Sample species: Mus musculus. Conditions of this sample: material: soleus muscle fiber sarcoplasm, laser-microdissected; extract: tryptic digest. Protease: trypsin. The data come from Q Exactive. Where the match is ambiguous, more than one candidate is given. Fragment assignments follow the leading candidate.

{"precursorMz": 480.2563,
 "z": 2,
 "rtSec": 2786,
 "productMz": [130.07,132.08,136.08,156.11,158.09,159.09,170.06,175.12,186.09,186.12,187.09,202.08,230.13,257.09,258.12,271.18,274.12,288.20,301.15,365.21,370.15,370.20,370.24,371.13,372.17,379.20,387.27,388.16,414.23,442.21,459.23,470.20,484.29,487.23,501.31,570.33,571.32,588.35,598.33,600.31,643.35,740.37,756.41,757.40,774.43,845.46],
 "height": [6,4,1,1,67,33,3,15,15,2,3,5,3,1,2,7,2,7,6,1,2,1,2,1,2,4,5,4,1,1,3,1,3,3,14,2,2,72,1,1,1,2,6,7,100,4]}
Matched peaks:
175.12 y1 +R
288.20 y2 +L
387.27 y3 +V
501.31 y4 +N
588.35 y5 +S
774.43 y6 +W
845.46 y7 +A
186.09 b2 +(+57.02)-GA
372.17 b3 +W
271.18 y2-NH3
370.24 y3-NH3
484.29 y4-NH3
570.33 y5-H2O
571.32 y5-NH3
756.41 y6-H2O
757.40 y6-NH3
379.20 y6-NH3(2+)
414.23 y7-H2O(2+)
158.09 a2
202.08 internal SN
230.13 internal AW-CO
258.12 internal AW
274.12 internal WS
301.15 internal SNV
370.15 internal WSN-H2O
388.16 internal WSN
487.23 internal WSNV
159.09 imm W
Proposed peptides:
1. (+57.02)-GAWSNVLR - good, 90%
Modifications: carbamidomethylation on the N-terminus; Formula: C42H66N14O12; Precursor mass error: -0.4 ppm; Bonds covered: 7 of 7; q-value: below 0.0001; Order taken from the database: none